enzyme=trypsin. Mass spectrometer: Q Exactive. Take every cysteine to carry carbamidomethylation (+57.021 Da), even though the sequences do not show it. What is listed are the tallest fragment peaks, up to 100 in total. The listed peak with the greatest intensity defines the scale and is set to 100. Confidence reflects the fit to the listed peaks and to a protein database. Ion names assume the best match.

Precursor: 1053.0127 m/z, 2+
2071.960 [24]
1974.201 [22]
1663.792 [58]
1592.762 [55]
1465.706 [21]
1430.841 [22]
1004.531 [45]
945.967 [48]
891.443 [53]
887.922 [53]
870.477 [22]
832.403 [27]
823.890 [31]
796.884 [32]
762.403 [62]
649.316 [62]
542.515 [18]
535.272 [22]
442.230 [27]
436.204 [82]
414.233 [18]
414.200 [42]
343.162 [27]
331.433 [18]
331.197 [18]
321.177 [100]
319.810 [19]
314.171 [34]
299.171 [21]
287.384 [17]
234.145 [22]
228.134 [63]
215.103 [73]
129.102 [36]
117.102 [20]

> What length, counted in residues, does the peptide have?
Peptide length = 20 residues.

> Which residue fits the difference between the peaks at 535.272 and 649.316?
Delta = 114.044; match: asparagine (N) (residue mass 114.043).

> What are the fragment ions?
234.145 → y2 +SK
321.177 → y3 +S
436.204 → y4 +D
535.272 → y5 +V
649.316 → y6 +N
762.403 → y7 +L
891.443 → y8 +E
1004.531 → y9 +L
1592.762 → y15
796.884 → y15^2
1663.792 → y16 +A
832.403 → y16^2
945.967 → y18^2 +VQ
215.103 → b2 +VD
314.171 → b3 +V
442.230 → b4 +Q
129.102 → y1-18
823.890 → y16-17^2
887.922 → y17-17^2
414.233 → a4
228.134 → internal VQ
299.171 → internal VQA
343.162 → internal DVQ
414.200 → internal DVQA

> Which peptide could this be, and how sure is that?
VDVQAGGCEGKLELNVDSSK
Conf.: 0.99

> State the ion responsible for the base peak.
At m/z 321.177: y3, corresponding to the last 3 residues (SSK), charge 1+.

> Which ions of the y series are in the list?
y2, y3, y4, y5, y6, y7, y8, y9, y15, y16 and y18.

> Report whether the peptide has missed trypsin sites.
1, namely after K11.